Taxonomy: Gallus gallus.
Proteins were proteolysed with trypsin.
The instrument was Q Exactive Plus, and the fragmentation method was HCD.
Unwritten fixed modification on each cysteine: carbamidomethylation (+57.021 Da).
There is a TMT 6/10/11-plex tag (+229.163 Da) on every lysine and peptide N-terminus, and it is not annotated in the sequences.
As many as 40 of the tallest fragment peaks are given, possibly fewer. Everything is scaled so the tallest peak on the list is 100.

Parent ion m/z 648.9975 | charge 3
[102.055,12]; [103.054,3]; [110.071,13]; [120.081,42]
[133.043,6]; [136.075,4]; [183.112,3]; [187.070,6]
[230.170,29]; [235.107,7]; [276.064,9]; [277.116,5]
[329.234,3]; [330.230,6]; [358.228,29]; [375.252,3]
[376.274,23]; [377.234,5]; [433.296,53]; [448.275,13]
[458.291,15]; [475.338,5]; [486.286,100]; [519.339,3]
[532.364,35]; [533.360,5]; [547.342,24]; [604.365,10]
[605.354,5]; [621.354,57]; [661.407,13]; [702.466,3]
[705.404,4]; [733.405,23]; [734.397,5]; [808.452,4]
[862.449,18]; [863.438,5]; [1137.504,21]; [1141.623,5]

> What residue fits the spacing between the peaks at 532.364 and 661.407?
Observed 129.043, residue mass 129.043, matched to glutamate (E).

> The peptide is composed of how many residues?
A total of 13 residues.

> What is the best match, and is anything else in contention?
FAVGEECDFEVGK
Posterior probability: 99%
Other contenders: none found

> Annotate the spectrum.
102.06	imm E
120.08	imm F
133.04	imm C(cam)
187.07	int(GE)
230.17	cleaved tag
276.06	int(CD)
277.12	int(FE)
376.27	y1
377.23	b1
433.30	y2
448.28	b2
532.36	y3
547.34	b3
604.37	b4
661.41	y4
733.41	b5
862.45	b6
1137.50	b8

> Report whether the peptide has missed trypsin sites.
No, none.